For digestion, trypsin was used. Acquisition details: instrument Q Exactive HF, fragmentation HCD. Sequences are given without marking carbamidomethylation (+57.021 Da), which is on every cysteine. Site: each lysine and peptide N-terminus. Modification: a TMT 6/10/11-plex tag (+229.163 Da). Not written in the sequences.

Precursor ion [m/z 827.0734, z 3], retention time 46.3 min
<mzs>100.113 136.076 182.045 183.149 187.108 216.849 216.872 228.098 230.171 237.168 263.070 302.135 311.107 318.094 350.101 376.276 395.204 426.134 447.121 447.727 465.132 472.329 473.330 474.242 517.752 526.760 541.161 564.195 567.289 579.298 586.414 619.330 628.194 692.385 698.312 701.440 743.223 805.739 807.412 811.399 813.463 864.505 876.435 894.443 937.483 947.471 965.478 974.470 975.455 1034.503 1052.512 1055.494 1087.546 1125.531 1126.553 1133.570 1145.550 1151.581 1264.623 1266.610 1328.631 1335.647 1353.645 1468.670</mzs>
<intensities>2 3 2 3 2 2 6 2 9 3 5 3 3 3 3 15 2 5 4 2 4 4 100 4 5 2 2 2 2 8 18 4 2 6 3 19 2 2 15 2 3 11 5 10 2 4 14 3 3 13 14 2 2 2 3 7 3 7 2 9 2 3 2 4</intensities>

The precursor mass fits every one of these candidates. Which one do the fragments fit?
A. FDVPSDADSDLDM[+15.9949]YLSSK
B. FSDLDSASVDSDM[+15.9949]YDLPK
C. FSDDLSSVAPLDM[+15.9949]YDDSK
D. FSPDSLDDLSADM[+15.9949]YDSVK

Option B, FSDLDSASVDSDM[+15.9949]YDLPK. Counting the matched b and y ions gives 1 for A, 17 for B, 6 for C and 1 for D.

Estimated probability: 99%
Peaks accounted for: [(136.08, "imm Y"), (187.11, "int(SV)"), (230.17, "cleaved tag"), (237.17, "y_2^2+"), (263.07, "int(DM[+15.9949])"), (302.14, "int(SVD)"), (311.11, "int(M[+15.9949]Y)"), (318.09, "int(DSD)"), (350.10, "int(SDM[+15.9949])"), (376.28, "y_1"), (426.13, "int(DM[+15.9949]Y)"), (465.13, "int(DSDM[+15.9949])"), (473.33, "y_2"), (541.16, "int(DM[+15.9949]YD)"), (579.30, "b_3"), (586.41, "y_3"), (692.39, "b_4"), (701.44, "y_4"), (805.74, "precursor-CH4SO^3+"), (807.41, "b_5"), (864.51, "y_5"), (876.44, "b_6-H2O"), (894.44, "b_6"), (937.48, "a_7"), (947.47, "b_7-H2O"), (965.48, "b_7"), (1034.50, "b_8-H2O"), (1052.51, "b_8"), (1133.57, "b_9-H2O"), (1151.58, "b_9"), (1264.62, "y_9-CH4SO"), (1266.61, "b_10"), (1328.63, "y_9"), (1353.65, "b_11"), (1468.67, "b_12")]